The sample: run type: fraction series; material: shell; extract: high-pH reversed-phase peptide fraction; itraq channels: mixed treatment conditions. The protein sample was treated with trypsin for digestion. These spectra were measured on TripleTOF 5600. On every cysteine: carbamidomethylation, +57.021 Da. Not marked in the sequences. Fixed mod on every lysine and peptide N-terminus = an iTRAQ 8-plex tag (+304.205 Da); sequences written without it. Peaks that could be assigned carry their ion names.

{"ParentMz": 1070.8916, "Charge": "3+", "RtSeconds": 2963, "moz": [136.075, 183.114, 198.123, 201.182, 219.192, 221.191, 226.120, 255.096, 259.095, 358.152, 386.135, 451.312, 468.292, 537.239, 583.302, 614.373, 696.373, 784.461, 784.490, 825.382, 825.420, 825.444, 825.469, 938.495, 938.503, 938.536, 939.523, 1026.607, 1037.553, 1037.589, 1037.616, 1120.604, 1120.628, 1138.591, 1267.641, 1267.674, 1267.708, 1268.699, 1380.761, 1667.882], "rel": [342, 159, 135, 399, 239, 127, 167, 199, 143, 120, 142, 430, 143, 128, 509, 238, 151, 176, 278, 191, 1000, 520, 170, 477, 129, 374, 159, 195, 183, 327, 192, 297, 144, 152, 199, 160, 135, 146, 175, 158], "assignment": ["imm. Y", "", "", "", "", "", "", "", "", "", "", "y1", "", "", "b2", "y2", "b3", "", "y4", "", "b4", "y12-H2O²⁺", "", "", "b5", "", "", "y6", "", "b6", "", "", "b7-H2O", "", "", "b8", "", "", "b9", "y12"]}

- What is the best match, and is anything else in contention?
  YDLEIVTEIYPQNNTSLEGLYK 99%

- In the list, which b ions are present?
  b2, b3, b4, b5, b6, b8 and b9.

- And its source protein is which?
  Puromycin-sensitive aminopeptidase (Ahy_B03g064170, A0A444ZZ57), residues 188 to 209; the same sequence is also encoded elsewhere (other genes: 1).

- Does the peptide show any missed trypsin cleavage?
  Count: 0.